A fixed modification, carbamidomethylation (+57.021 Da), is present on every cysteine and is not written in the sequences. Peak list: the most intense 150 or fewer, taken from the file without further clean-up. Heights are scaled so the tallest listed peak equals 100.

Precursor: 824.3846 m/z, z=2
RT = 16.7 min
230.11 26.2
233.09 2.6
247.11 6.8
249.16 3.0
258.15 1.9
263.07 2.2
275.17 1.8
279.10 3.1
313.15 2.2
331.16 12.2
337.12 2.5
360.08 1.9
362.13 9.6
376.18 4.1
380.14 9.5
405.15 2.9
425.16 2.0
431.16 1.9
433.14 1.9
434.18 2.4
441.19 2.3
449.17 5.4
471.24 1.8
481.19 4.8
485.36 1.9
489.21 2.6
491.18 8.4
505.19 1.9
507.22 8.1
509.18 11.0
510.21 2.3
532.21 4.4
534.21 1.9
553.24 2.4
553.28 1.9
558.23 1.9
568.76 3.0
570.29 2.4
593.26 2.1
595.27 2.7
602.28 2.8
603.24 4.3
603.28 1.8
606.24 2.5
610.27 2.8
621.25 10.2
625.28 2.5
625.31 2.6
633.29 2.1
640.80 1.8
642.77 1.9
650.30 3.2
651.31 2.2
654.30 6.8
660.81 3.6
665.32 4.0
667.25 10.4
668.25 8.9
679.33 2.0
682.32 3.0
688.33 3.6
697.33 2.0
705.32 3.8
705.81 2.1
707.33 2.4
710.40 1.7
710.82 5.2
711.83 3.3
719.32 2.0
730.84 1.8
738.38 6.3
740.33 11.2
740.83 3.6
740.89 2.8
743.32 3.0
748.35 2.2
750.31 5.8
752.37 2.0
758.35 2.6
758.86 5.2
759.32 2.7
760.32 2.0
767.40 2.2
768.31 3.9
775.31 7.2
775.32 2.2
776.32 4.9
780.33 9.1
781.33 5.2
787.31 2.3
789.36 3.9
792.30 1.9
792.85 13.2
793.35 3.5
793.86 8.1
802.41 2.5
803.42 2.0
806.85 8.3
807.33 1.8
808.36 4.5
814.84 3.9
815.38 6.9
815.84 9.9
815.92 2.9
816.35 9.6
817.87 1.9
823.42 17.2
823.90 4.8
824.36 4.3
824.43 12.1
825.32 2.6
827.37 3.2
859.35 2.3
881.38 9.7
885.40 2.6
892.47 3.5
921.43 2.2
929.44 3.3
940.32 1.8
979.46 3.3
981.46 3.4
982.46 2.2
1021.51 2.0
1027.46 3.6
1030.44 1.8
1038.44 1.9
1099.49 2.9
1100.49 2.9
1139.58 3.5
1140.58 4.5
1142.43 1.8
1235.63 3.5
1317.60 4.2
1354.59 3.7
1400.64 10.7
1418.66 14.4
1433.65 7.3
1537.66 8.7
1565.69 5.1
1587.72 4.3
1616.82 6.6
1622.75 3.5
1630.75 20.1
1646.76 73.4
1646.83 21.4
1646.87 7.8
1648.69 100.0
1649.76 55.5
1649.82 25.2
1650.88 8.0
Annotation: 230.11 (y2), 279.10 (b2), 313.15 (y3-H2O), 331.16 (y3), 362.13 (b3-H2O), 380.14 (b3), 491.18 (b4-H2O), 509.18 (b4), 570.29 (y11++), 606.24 (b5), 650.30 (b12-H2O++), 719.32 (b6), 758.35 (b14++), 815.38 (prec-H2O++), 929.44 (y9), 1139.58 (y11), 1140.58 (y11 isotope), 1317.60 (b12), 1400.64 (b13-H2O), 1418.66 (b13)
Rank 1: YDTEPLGHYGLATPN
Confidence: near certain
Mods: none; Elemental formula: C74H106N18O25; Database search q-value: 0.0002; Residues whose order the peaks leave open: Y1-D2, G7-A12

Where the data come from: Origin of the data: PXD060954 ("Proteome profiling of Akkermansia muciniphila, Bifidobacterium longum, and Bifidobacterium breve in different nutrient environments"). The analysed material came from Akkermansia muciniphila ATCC BAA-835. Recorded for this sample: strain: ATCC BAA-835; treatment: monoculture; medium: BHI base medium; material: cell pellet; time: 24 h. Proteolytic enzyme: trypsin. Acquisition instrument: timsTOF Pro.